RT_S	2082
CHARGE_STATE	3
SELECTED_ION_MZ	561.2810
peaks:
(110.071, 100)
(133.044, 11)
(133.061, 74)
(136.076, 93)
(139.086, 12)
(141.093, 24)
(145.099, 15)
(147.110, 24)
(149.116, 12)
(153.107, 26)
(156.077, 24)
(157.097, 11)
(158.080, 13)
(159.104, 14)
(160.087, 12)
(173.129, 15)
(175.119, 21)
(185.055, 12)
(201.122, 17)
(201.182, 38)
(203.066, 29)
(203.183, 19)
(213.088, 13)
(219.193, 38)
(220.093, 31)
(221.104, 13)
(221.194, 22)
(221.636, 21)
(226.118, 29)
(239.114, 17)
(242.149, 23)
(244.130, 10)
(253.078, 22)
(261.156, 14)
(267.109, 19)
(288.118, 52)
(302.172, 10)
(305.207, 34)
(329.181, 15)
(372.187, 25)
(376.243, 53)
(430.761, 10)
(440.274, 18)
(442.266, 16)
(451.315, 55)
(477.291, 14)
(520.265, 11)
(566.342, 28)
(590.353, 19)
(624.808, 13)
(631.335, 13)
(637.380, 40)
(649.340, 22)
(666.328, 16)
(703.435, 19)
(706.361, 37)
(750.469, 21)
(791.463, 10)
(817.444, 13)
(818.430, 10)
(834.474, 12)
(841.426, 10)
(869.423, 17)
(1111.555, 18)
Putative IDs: {"[iTRAQ8plex]-ATGDGYLEHTLSN": "99%"}
Modified residues: an iTRAQ 8-plex tag on the N-terminus
Precursor error: -3.0 ppm
Backbone bonds with an ion: 9 of 12
From protein: Protein containing Polysaccharide lyase family 8, central (C7M84_023749, A0A3R7QLT7)
Location: 233-245
Observed mass: 1680.821 Da
Cleavage: one end was not made by the enzyme
Fragment ions: 133.061 y1 +N; 220.093 y2 +S; 376.243 b1 +[iTRAQ8plex]-A; 477.291 b2 +T; 649.340 b4 +GD; 706.361 b5 +G; 869.423 b6 +Y; 1111.555 b8 +LE; 624.808 b9++ +H; 203.066 y2-NH3; 631.335 b4-H2O; 666.328 b10-H2O++; 841.426 a6; 110.071 immonium H; 136.076 immonium Y

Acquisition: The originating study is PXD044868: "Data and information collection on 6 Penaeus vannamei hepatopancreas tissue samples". Sample organism: Penaeus vannamei. Recorded for this sample: material: hepatopancreas; treatment: white spot syndrome virus infection; time: 12 h post infection. Enzyme: trypsin. Spectrometer: Q Exactive HF.